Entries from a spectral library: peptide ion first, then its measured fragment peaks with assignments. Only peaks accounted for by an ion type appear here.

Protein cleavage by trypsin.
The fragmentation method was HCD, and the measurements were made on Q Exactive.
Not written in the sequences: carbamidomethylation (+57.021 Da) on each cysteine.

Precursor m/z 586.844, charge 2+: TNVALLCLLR
858.523 / 1.00 "y7"
216.098 / 0.91 "b2"
787.485 / 0.53 "y6"
957.593 / 0.44 "y8"
674.403 / 0.41 "y5"
315.166 / 0.24 "b3"
561.318 / 0.23 "y4"
175.120 / 0.16 "y1"
188.103 / 0.07 "a2"
199.071 / 0.06 "b2-NH3"
199.180 / 0.06 "int LL-CO"
386.205 / 0.05 "b4"
198.087 / 0.05 "b2-H2O"
214.119 / 0.05 "int NV"
369.176 / 0.04 "b4-NH3"
171.114 / 0.04 "int VA"
227.176 / 0.04 "int LL"
274.121 / 0.04 "int LC"
288.203 / 0.04 "y2"
Estimated probability: 99%

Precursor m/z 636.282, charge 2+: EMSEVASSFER
696.332 / 1.00 "y6"
1011.475 / 0.63 "y9"
795.400 / 0.51 "y7"
625.294 / 0.43 "y5"
233.096 / 0.36 "a2"
217.082 / 0.29 "int SE"
199.072 / 0.20 "int SE-H2O"
175.119 / 0.16 "y1"
924.443 / 0.16 "y8"
330.112 / 0.14 "b3-H2O"
538.261 / 0.14 "y4"
459.155 / 0.14 "b4-H2O"
102.055 / 0.11 "a1"
261.090 / 0.10 "b2"
104.053 / 0.10 "imm M"
316.150 / 0.09 "int SEV"
243.080 / 0.07 "b2-H2O"
189.087 / 0.05 "int SE-CO"
477.164 / 0.04 "b4"
993.464 / 0.04 "y9-H2O"
348.124 / 0.04 "b3"
304.161 / 0.04 "y2"
451.230 / 0.04 "y3"
679.307 / 0.04 "y6-NH3"
558.224 / 0.04 "b5-H2O"
Estimated probability: 99%